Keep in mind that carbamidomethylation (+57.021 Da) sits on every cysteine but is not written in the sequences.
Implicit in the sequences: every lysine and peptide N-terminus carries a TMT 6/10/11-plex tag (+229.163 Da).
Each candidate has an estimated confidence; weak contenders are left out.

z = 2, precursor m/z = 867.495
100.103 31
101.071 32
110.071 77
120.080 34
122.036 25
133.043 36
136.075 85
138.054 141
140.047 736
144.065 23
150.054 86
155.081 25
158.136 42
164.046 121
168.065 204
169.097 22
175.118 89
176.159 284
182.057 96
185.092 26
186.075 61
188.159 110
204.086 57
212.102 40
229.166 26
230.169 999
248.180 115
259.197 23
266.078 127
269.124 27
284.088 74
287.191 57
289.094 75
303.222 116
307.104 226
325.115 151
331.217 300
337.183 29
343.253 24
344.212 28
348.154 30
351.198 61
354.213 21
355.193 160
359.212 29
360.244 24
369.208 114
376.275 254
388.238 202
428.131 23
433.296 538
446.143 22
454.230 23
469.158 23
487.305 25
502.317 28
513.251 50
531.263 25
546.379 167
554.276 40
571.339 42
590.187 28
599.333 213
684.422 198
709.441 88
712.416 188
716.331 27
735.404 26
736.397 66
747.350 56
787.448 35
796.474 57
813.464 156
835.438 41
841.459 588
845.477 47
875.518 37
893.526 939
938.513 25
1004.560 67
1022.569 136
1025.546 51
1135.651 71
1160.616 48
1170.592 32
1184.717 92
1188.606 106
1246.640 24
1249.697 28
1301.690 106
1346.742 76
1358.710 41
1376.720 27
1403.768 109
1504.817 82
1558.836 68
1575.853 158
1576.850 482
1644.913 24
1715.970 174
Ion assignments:
136.08,immonium Y
155.08,GP internal
185.09,PS internal
212.10,PN internal
230.17,intact tag
269.12,GPN internal
303.22,a1
331.22,b1
348.15,PSY internal
360.24,a2
376.28,y1
388.24,b2
433.30,y2
454.23,PNLE internal
546.38,y3
571.34,a4
599.33,b4
684.42,a5
709.44,y4
712.42,b5
796.47,y5
813.46,a6
841.46,b6
875.52,y6-H2O
893.53,y6
938.51,b7
1004.56,y7-H2O
1022.57,y7
1025.55,b8
1135.65,y8
1160.62,a9
1170.59,b9-H2O
1188.61,b9
1249.70,y9
1301.69,b10
1346.74,y10
1358.71,b11
1403.77,y11
Best candidate: TGPNLEPSYIGK 99%
Modified residues: only the fixed ones
Chemical formula: C73[13C]8H130N16[15N]2O23
Cleavages seen: 11 of 11
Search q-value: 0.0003
Protein: Ubiquitin carboxyl-terminal hydrolase (NEMVEDRAFT_v1g207805, A7S704)
Protein positions: 105-116
Order not fixed by the main ion series: none

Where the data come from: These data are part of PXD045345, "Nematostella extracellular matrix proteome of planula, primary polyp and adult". Source species: Nematostella vectensis. Experimental condition: material: decellularized mesoglea (extracellular matrix). Peptides were produced with trypsin as the protease. Measured on Q Exactive.